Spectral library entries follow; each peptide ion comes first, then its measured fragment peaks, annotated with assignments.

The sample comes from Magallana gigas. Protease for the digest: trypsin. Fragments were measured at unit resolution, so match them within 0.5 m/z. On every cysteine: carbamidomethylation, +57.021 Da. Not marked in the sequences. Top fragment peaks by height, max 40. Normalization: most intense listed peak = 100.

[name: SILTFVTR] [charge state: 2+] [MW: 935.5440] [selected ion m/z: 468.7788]
171.1,5.21;
173.1,22.18 "a2";
199.2,7.45;
201.1,21.41 "b2";
258.3,4.35 "y2-H2O";
276.2,4.72 "y2";
286.3,5.86 "a3";
314.3,10.91 "b3";
368.9,9.33 "y6++";
375.3,9.08 "y3";
382.4,3.26;
399.3,5.25;
408.3,4.12;
415.3,8.93 "b4";
450.5,4.77;
451.3,3.99;
459.7,50.88 "precursor-H2O++";
460.3,11.93;
462.5,4.61;
487.5,3.43;
522.3,16.39 "y4";
537.2,16.02;
538.3,5.71;
542.5,2.96;
544.4,7.53 "b5-H2O";
545.4,3.84;
562.3,3.31 "b5";
602.5,100.00;
603.3,20.29;
603.9,5.74;
616.6,3.12;
623.4,32.86 "y5";
624.4,4.02 "y5 isotope";
650.4,18.15;
651.6,11.18;
652.5,9.81;
661.4,2.98 "b6";
724.4,7.31;
736.5,89.99 "y6";
737.4,11.25 "y6 isotope"
END
Probability: 99%

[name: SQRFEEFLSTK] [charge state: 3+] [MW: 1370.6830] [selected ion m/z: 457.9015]
277.3,8.95;
298.4,16.42 "y5++";
310.9,14.51;
324.9,25.02 "b5++";
333.6,11.55;
334.5,20.47;
335.3,38.01 "y3";
372.4,10.49 "b3";
380.5,12.49;
389.4,30.83 "b6++";
434.8,8.32;
436.6,11.30;
440.5,32.06;
446.4,98.78;
447.0,12.66;
448.5,100.00 "y4";
449.4,33.72 "y4 isotope";
450.4,8.28;
451.8,14.44;
505.5,9.33;
519.4,22.31 "b4 or b8++";
539.4,10.66;
556.0,12.03;
558.5,9.18;
570.0,14.27;
579.0,75.15 "y9++";
579.9,12.00;
595.4,43.90 "y5";
596.4,17.04 "y5 isotope";
610.4,9.50;
634.4,9.36;
643.0,11.04 "y10++";
648.4,11.30 "b5";
652.4,8.03;
666.4,9.17;
667.3,21.30;
668.4,15.25;
724.5,27.08 "y6";
725.5,8.37 "y6 isotope";
777.4,13.26 "b6"
END
Probability: 99%

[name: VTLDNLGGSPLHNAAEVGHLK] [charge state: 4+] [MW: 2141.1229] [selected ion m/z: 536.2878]
199.2,6.19 "y3++";
227.2,11.16;
281.1,4.72;
340.3,10.75;
423.4,10.93;
429.4,5.58;
449.7,5.23;
453.4,9.50;
454.3,3.83;
496.5,11.61 "y15+++";
503.0,6.54;
509.1,4.40;
509.8,36.87;
518.4,4.01;
519.1,8.94;
526.4,4.31;
527.5,17.87;
610.6,10.64 "y18+++";
611.9,7.42;
619.3,26.05;
620.3,6.36;
622.7,3.87;
642.3,9.58;
643.6,21.86 "y12++";
644.5,4.28;
648.3,100.00 "y19+++";
675.9,5.55;
681.5,10.95;
682.2,23.84 "y6";
685.3,5.11;
686.6,4.28;
695.4,6.11;
715.5,11.45 "y14++";
723.5,5.90;
732.4,19.31;
733.4,7.10;
744.1,25.81 "y15++";
745.0,6.92;
845.5,25.78;
846.4,9.19
END
Probability: 99%